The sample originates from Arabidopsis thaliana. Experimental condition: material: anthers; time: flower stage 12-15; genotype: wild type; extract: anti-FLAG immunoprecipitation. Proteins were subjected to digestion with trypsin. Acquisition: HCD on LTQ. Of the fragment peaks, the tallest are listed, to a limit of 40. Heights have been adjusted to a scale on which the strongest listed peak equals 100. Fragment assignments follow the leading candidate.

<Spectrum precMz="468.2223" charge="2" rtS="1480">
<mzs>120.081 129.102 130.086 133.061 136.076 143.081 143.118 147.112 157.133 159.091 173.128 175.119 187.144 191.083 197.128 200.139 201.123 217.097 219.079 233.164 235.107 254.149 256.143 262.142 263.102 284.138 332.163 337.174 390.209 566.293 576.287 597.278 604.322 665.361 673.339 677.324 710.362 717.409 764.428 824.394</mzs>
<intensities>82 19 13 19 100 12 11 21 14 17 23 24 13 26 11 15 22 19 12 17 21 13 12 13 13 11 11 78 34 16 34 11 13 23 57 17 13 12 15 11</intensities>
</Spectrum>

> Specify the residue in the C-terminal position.
R, arginine.

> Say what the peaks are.
ion	m/z
imm(F)	120.081
imm(W)	159.091
y(1)	175.119
a(2)	235.107
int PW-CO	256.143
b(2)	263.102
int PW	284.138
a(3)	332.163
y(5)^2	337.174
y(3)	390.209
y(4)	576.287
y(5)	673.339

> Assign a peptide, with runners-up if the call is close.
FDPWSQR (high)